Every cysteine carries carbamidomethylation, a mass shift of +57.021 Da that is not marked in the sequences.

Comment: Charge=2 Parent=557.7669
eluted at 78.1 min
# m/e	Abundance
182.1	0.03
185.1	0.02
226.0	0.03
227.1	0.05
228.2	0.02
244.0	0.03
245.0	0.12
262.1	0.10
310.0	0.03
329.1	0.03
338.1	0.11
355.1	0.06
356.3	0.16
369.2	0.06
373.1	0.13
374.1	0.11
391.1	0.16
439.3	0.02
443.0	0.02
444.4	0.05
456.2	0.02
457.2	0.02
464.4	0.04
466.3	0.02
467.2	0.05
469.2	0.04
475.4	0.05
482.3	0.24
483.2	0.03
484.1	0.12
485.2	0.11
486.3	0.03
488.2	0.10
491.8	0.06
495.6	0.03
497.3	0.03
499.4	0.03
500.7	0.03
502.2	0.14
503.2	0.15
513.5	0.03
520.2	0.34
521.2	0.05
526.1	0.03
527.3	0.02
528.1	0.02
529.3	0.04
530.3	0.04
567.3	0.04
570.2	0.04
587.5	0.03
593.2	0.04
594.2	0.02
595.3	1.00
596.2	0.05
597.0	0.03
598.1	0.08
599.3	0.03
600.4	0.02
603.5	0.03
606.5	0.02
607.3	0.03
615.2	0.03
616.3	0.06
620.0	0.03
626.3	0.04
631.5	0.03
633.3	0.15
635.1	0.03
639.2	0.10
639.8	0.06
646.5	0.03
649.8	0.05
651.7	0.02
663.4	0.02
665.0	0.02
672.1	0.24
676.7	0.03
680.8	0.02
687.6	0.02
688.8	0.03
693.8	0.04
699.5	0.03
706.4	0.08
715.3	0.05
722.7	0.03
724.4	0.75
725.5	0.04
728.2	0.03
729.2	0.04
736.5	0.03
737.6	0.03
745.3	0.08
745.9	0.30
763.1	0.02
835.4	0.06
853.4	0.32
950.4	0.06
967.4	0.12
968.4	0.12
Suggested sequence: (-17.03)-QEKLLEENE, probability 0.99
Chemical formula: C47H75N11O20; Calculated monoisotopic mass: 1113.5190 Da; Precursor mass error: +0.2 ppm; Source protein: Clathrin light chain (clc1, Q9USP6); Protein positions: 164-172; Organism: Schizosaccharomyces pombe; Precursor neutral mass: 1113.519 Da; Order not shown by the fragments: Q1-K3
What each peak is:
- b5+, 595.3
- b6+, 724.4
- y4+, 520.2
- b7+, 853.4
- b4+, 482.3
- y3+, 391.1
- y5+, 633.3
- y4-NH3+, 503.2
- y4-H2O+ or y8++, 502.2
- y3-H2O+, 373.1
- y2-NH3+, 245.0
- b8+, 967.4
- y2+, 262.1
- b6-H2O+, 706.4
- b7-H2O+, 835.4
- y5-NH3+, 616.3
- b3+, 369.2
- y4+ M+1, 521.2
- b5+ M+1, 596.2
- b6+ M+1, 725.5
- b4+ M+1, 483.2
- y5-H2O+, 615.2

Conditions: Species sampled: Schizosaccharomyces pombe OY26. Sample conditions: strain: oy26; material: whole cell lysate; extract: in-gel digest with GluC. Protease used: Glu-C. Fragmentation by CID; spectra measured on LTQ Orbitrap Elite. Fragments were measured at unit resolution, so match them within 0.5 m/z.